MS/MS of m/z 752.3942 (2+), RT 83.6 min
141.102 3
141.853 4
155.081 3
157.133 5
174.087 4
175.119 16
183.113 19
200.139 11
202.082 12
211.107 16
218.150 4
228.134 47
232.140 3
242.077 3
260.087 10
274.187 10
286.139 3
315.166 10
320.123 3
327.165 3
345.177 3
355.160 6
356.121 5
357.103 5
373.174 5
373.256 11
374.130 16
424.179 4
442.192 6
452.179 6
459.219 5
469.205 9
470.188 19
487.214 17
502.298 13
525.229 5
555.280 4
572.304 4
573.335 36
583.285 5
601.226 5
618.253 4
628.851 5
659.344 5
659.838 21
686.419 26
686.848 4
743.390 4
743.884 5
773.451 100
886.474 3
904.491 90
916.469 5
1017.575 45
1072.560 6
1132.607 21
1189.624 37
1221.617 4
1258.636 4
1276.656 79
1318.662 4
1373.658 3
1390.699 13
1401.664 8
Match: INSGDLMSIAEVVR - high, 99%
Modified residues: none
Chemical formula: C63H110N18O22S
Calculated mass: 1502.7763 Da
Precursor error: -1.6 ppm
Explained intensity: 82%
Bonds covered: 13 of 13
Observed mass: 1502.774 Da
Residues the ladder does not order: none
What each peak is: 174.087 is internal-NS-CO | 175.119 is y1 | 200.139 is a2 | 202.082 is internal-NS | 211.107 is b2-NH3 | 228.134 is b2 | 242.077 is internal-SGD-H2O | 260.087 is internal-SGD | 274.187 is y2 | 286.139 is internal-GDL | 315.166 is b3 | 355.160 is b4-NH3 | 373.174 is internal-SGDL | 373.256 is y3 | 374.130 is internal-NSGD | 459.219 is a5 | 469.205 is b5-H2O | 470.188 is b5-NH3 | 487.214 is b5 | 502.298 is y4 | 573.335 is y5 | 686.419 is y6 | 686.848 is y13-H2O^2 | 743.390 is prec-H2O^2 | 743.884 is prec-NH3^2 | 773.451 is y7 | 886.474 is y8-H2O | 904.491 is y8 | 1017.575 is y9 | 1132.607 is y10 | 1189.624 is y11 | 1258.636 is y12-H2O | 1276.656 is y12 | 1390.699 is y13

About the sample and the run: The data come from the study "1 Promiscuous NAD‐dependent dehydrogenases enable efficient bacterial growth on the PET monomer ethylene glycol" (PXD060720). The sample was obtained from Paracoccus denitrificans SD1. Conditions of this sample: material: cells. Proteins were proteolysed with trypsin. Peptides were fragmented with HCD and the spectra were recorded on Orbitrap Exploris 480.